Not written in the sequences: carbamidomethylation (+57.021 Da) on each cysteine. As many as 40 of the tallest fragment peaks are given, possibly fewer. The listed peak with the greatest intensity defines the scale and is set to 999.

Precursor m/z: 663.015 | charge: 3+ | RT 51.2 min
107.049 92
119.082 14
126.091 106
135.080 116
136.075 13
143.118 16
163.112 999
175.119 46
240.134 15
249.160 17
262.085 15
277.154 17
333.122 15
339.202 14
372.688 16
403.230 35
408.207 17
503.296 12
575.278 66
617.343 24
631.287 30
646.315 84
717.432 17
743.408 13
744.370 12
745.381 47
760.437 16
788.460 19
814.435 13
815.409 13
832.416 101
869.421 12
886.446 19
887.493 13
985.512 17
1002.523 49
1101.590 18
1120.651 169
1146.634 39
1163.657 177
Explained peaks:
mz,ion
175.12,y1
403.23,y3
575.28,y5
646.32,y6
745.38,y7
832.42,y8
1002.52,y9
1101.59,y10
262.09,b2
333.12,b3
631.29,b6
744.37,b7
815.41,b8
886.45,b9
985.51,b10
869.42,b9-NH3
126.09,Imm-K(ac)-NH3
143.12,Imm-K(ac)
Leading candidate: TCALNALAAVK[Acetyl]SVAGDLDR
Estimated confidence: 99%
Alternatives: none
Modified residues: acetylation on K11
Molecular formula: C83H143N25O29S
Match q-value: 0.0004
Source protein: Endoribonuclease L-PSP/chorismate mutase-like domain-containing protein (SCO3575, Q9XA38)
Neutral mass: 1986.023 Da
Order taken from the database: T1-C2, L4-A6, G15-D16, L17-D18

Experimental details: This one is from Streptomyces coelicolor. Conditions of this sample: strain: M145; material: mycelium cells; medium: TSB with 50 mM glucose; time: log phase, 2 days. Digestion protease: trypsin. Acquisition details: instrument Q Exactive HF-X, fragmentation HCD.